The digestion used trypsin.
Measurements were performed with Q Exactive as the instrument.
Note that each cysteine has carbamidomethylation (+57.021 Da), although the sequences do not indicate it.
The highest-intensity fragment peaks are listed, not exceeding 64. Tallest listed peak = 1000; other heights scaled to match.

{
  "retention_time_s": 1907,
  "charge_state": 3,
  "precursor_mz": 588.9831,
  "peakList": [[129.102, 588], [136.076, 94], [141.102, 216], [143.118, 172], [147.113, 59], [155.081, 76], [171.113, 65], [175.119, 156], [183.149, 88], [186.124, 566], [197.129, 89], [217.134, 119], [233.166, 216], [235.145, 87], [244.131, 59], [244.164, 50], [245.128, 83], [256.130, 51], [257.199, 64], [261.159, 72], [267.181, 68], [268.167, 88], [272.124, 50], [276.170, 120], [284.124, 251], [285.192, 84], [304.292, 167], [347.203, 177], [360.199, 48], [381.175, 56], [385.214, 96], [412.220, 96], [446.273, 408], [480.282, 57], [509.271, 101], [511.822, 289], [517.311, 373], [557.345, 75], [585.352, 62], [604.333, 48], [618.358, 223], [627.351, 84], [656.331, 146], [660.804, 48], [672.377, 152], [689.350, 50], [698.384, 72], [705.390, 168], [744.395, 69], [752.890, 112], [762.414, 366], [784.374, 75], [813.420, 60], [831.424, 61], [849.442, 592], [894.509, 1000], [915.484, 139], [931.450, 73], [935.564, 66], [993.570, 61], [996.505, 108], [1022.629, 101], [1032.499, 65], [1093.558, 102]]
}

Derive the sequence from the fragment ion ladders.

The 3+ precursor at m/z 588.9831 corresponds to a neutral mass of 1763.927 Da.

From a start of water plus a proton (19.018), the y ions read from the C-terminal end:
y1 175.119: +156.101 = R
y2 276.170: +101.051 = T
y3 347.203: +71.033 = A
y4 446.273: +99.070 = V
y5 517.311: +71.038 = A
y6 618.358: +101.047 = T
y7 705.390: +87.032 = S
y8 762.414: +57.024 = G
y9 849.442: +87.028 = S
y10 996.505: +147.063 = F
y11 1093.558: +97.053 = P
Taking the last y ion from MH+ leaves 671.38 = a gap, left open

b ladder as read from the N-terminus, with a proton (1.007) as the base:
b2 261.159: +260.152 = a mass that would fit F + L/I
b? 672.377: +411.218 = a gap, left open

These singly charged ions give only part of the sequence: [gap 260.152][gap 411.218]PFSGSTAVATR.

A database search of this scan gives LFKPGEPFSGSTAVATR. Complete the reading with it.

260.152 = LF (calculated 260.152)
411.218 = KPGE (calculated 411.212)
Its calculated mass is 1763.921 Da, and the precursor gives 1763.927.

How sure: 0.99
Peak assignments:
- int AV-CO, 143.118
- int PG, 155.081
- int AV, 171.113
- y1, 175.119
- b3-H2O++, 186.124
- int PF-CO, 217.134
- a2, 233.166
- b4-NH3++, 235.145
- int PF, 245.128
- b2, 261.159
- y2, 276.170
- int PGE, 284.124
- y3, 347.203
- int PGEP, 381.175
- b7++, 385.214
- int KPGE, 412.220
- y4, 446.273
- y5, 517.311
- y6, 618.358
- b6, 672.377
- y7, 705.390
- y8-H2O, 744.395
- y15++, 752.890
- y8, 762.414
- y9-H2O, 831.424
- y9, 849.442
- y10, 996.505
- y11, 1093.558